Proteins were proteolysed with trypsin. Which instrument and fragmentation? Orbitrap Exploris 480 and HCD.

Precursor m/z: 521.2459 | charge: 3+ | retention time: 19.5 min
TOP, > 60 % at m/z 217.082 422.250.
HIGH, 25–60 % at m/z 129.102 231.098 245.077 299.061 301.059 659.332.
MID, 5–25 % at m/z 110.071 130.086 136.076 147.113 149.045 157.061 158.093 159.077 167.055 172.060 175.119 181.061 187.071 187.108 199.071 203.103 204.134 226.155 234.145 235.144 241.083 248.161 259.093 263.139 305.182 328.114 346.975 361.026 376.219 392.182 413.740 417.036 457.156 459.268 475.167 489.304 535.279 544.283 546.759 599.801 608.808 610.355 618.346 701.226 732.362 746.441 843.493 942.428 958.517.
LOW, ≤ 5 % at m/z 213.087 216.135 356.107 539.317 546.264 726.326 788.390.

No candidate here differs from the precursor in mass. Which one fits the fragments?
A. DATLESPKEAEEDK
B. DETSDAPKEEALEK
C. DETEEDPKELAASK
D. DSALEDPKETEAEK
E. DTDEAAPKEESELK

C fits best.

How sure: confident, 99%
Annotated peaks:
| m/z | ion |
|---|---|
| 129.102 | y1-H2O |
| 130.086 | y1-NH3 |
| 147.113 | y1 |
| 159.077 | AS internal |
| 203.103 | ET-CO internal |
| 213.087 | DP internal |
| 216.135 | y2-H2O |
| 217.082 | a2 |
| 226.155 | PK internal |
| 231.098 | ET internal |
| 234.145 | y2 |
| 241.083 | EE-H2O internal |
| 245.077 | b2 |
| 259.093 | EE internal |
| 305.182 | y3 |
| 328.114 | b3-H2O |
| 376.219 | y4 |
| 413.740 | y8-NH3++ |
| 422.250 | y8++ |
| 457.156 | b4-H2O |
| 475.167 | b4 |
| 489.304 | y5 |
| 535.279 | y10-H2O++ |
| 539.317 | PKELA internal |
| 544.283 | y10++ |
| 599.801 | y11-H2O++ |
| 608.808 | y11++ |
| 610.355 | PKELAA internal |
| 618.346 | y6 |
| 659.332 | y12++ |
| 701.226 | b6-H2O |
| 746.441 | y7 |
| 843.493 | y8 |
| 958.517 | y9 |